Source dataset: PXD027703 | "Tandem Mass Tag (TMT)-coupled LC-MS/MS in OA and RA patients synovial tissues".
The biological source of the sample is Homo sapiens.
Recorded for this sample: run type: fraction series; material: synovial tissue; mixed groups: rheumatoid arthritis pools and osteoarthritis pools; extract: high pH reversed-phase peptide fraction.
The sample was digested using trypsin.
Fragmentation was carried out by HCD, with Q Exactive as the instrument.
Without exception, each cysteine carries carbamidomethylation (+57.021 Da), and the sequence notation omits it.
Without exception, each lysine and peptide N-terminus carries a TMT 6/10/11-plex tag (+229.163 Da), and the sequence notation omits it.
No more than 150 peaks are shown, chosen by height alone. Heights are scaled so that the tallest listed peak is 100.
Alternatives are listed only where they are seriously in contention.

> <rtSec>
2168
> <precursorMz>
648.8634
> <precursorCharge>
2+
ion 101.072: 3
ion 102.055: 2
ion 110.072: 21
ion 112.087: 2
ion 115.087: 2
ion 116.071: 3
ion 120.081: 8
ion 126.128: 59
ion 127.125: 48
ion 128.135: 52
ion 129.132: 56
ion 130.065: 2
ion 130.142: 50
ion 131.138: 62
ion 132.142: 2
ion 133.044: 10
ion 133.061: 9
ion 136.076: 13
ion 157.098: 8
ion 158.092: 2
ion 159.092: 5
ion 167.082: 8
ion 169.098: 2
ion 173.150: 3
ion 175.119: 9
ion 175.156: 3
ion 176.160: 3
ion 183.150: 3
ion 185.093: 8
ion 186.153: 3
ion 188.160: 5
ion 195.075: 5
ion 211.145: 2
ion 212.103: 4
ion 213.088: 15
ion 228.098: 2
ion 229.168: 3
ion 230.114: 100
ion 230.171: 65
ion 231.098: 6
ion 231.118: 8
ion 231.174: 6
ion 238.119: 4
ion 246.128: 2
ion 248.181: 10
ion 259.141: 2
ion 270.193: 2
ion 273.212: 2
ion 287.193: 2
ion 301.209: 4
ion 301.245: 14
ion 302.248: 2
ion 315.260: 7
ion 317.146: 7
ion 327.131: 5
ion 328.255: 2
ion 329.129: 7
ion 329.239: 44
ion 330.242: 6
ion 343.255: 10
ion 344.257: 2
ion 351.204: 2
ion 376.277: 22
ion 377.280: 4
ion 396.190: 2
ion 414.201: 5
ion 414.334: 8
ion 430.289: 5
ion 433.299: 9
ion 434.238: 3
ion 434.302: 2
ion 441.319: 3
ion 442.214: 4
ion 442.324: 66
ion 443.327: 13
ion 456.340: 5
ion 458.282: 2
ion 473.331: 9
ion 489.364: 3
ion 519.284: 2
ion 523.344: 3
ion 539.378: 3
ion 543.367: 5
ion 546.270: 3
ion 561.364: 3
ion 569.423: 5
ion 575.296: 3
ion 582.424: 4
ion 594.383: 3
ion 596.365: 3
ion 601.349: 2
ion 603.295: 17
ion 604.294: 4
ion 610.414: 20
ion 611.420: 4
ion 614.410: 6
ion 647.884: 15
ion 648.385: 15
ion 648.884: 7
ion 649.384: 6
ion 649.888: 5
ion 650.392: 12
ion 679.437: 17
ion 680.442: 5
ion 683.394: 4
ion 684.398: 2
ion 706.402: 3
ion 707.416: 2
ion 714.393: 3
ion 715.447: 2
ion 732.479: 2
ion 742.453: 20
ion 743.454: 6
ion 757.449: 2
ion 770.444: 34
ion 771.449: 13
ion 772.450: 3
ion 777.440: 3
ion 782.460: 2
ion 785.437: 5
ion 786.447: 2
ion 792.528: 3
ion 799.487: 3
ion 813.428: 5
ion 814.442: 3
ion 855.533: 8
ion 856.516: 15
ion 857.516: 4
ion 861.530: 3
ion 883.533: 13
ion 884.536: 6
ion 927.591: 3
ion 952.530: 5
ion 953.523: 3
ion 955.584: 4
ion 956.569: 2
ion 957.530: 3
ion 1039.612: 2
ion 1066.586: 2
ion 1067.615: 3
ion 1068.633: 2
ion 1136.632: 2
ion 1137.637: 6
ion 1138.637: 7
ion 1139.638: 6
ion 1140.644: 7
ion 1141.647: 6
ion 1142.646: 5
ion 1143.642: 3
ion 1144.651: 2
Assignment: VIPACLPSPN
Certainty: 99%
PTMs: only the fixed ones | Molecular formula: C55[13C]4H98N13[15N]O16S | Share of listed intensity explained: 61% | Bonds covered: 9 of 9 | From protein: Plasminogen (PLG, P00747) | Location: 681-690 | Peptide ends: one end was not made by the enzyme
Explained peaks: reporter ion at 126.13, reporter ion at 127.13, reporter ion at 128.14, reporter ion at 129.13, reporter ion at 130.14, reporter ion at 131.14, reporter ion 13C at 132.14, Imm-C(cam) at 133.04, y1 at 133.06, y2-H2O at 212.10, y2-NH3 at 213.09, y2 at 230.11, whole tag at 230.17, y2 13C at 231.12, whole tag 13C at 231.17, a1 at 301.25, a1 13C at 302.25, y3 at 317.15, PAC internal at 329.13, b1 at 329.24, b1 13C at 330.24, y4-H2O at 396.19, y4 at 414.20, IPAC internal at 442.21, b2 at 442.32, b2 13C at 443.33, b3 at 539.38, a4 at 582.42, b4 at 610.41, b4 13C at 611.42, a5 at 742.45, a5 13C at 743.45, b5 at 770.44, b5 13C at 771.45, b5 13C2 at 772.45, a6 at 855.53, b6 at 883.53, b6 13C at 884.54, b8 at 1067.62